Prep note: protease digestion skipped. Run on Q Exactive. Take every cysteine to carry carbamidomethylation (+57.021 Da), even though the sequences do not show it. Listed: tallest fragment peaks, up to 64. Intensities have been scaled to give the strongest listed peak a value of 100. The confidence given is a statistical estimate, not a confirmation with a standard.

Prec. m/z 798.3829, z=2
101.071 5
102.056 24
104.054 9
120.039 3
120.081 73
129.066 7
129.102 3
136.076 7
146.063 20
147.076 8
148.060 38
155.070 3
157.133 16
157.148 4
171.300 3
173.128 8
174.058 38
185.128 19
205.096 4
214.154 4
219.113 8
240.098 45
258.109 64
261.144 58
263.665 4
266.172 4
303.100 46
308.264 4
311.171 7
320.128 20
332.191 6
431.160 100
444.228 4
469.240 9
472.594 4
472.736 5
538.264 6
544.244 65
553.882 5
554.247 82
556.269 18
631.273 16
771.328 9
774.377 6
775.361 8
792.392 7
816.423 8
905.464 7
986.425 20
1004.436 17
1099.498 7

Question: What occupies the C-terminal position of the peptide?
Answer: Glutamate [E].

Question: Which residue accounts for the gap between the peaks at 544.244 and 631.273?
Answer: The two peaks differ by 87.029; this matches serine (S), residue mass 87.032.

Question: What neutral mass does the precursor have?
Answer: In daltons, 1594.751, from (m/z − 1.00728) × 2.

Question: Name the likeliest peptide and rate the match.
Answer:
1. (+42.01)-MEQLSSANTLFALE (near certain)

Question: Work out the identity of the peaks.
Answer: 148.060 y1, 261.144 y2, 174.058 b1, 303.100 b2, 431.160 b3, 544.244 b4, 631.273 b5, 1004.436 b9, 771.328 b7-18, 986.425 b9-18, 1099.498 b10-18, 146.063 a1, 157.133 internal AL-28, 185.128 internal AL, 219.113 internal FA, 240.098 internal EQ-18, 258.109 internal EQ, 101.071 immonium Q, 102.056 immonium E, 104.054 immonium M, 120.081 immonium F

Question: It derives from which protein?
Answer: Leukocyte elastase inhibitor A (Serpinb1a, Q9D154), residues 1 to 14.